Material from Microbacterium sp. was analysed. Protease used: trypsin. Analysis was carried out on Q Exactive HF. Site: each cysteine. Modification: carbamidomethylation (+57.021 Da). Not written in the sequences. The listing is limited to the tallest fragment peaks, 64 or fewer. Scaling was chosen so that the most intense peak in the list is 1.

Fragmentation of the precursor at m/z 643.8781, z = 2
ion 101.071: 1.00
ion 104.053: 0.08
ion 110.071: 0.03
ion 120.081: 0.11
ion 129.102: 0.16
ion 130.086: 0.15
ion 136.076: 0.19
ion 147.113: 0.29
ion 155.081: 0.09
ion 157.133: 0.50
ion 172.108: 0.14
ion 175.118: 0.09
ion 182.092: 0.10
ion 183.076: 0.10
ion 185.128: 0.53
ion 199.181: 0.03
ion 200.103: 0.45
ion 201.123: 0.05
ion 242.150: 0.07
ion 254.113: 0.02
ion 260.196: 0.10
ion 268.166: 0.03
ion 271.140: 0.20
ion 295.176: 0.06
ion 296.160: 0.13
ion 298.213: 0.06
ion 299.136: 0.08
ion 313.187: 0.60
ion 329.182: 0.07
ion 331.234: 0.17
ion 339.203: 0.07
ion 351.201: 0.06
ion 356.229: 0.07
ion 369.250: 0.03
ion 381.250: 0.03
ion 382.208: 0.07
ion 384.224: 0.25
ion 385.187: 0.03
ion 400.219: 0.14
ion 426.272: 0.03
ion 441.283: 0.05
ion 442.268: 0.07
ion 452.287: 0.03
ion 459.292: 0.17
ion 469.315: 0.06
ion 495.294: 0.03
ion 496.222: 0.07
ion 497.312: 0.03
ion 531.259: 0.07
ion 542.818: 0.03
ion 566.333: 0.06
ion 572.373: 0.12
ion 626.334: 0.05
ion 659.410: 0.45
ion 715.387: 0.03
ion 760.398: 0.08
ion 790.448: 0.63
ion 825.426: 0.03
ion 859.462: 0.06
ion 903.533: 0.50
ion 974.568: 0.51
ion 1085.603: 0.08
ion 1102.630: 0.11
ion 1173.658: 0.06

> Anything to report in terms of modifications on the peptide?
No, none to report.

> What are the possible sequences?
LAQALMSIQAIK (confidence 99%)

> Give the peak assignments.
101.071 → imm. Q
790.448 → y7
313.187 → b3
185.128 → b2
974.568 → y9
903.533 → y8
157.133 → a2
659.410 → y6
200.103 → int(AQ)
147.113 → y1
384.224 → b4
271.140 → int(AQA)
331.234 → y3
459.292 → y4
129.102 → y1-H2O
130.086 → y1-NH3
172.108 → int(AQ-CO)
400.219 → int(SIQA)
296.160 → b3-NH3
572.373 → y5
1102.630 → y10
260.196 → y2
1085.603 → y10-NH3
104.053 → imm. M
329.182 → int(SIQ)
356.229 → a4
442.268 → y4-NH3
242.150 → int(IQ)
1173.658 → y11
469.315 → a5
295.176 → b3-H2O
441.283 → y4-H2O
201.123 → int(SI)
426.272 → int(IQAI)
542.818 → y10-H2O^2+
497.312 → b5

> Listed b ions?
b2, b3, b4 and b5.

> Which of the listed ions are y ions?
y1, y2, y3, y4, y5, y6, y7, y8, y9, y10 and y11.

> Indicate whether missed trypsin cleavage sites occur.
Count: 0.

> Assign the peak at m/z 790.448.
Ion y7 is the peak at m/z 790.448: the last 7 residues (MSIQAIK), charge 1+.